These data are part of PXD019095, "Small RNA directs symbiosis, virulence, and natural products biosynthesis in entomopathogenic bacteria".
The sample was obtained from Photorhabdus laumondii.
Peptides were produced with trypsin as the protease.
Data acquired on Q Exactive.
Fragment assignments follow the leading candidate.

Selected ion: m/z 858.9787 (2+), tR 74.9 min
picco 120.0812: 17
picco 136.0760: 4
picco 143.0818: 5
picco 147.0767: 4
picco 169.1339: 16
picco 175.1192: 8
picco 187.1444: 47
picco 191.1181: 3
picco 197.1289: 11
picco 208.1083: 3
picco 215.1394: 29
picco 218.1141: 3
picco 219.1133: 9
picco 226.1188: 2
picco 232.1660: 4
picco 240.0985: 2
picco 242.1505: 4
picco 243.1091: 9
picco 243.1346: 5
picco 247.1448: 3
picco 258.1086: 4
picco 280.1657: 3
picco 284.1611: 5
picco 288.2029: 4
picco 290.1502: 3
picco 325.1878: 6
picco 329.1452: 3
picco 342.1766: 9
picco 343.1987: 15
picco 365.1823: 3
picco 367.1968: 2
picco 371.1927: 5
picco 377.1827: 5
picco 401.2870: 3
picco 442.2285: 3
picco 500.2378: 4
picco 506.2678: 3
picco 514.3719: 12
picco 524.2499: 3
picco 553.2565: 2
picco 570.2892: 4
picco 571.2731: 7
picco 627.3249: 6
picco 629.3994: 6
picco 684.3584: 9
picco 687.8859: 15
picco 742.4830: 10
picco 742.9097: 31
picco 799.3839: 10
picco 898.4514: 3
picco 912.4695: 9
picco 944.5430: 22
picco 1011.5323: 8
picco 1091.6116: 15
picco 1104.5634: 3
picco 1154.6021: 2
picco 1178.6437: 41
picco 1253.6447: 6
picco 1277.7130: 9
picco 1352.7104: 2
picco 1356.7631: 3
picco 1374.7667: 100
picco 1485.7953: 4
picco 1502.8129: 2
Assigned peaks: {"1374.77": "y(12)", "187.14": "a(2)", "1178.64": "y(10)", "742.91": "y(13)-18^2", "215.14": "b(2)", "944.54": "y(8)", "120.08": "Imm-F", "343.20": "b(3)", "1091.61": "y(9)", "687.89": "y(12)^2", "514.37": "y(4)", "197.13": "b(2)-18", "742.48": "y(6)", "1277.71": "y(11)", "175.12": "y(1)", "629.40": "y(5)", "325.19": "b(3)-18", "284.16": "internal-PVS", "242.15": "internal-LQ", "1485.80": "y(13)-17", "288.20": "y(2)", "401.29": "y(3)", "1356.76": "y(12)-18", "1502.81": "y(13)", "226.12": "internal-QP"}
Ranked matches:
  TLQPVSFSDIDLLLR (0.99)
PTMs: none | Molecular formula: C78H129N19O24 | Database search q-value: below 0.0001 | Source protein: Bifunctional aspartokinase/homoserine dehydrogenase (GPY51_06790, A0A6L9JL11) | Protein positions: 273-287 | Species: Photorhabdus laumondii | Observed mass: 1715.943 Da
Another precursor seems to contribute: IEQEALDIVNQVFAAG (2+), giving y(2) 147.08, y(3) 218.11, b(2) 243.13, y(4) 365.18, b(3) 371.19, b(4) 500.24, b(5) 571.27, b(6) 684.36, b(7) 799.38, b(8) 912.47, b(9) 1011.53, b(11) 1253.64, b(12) 1352.71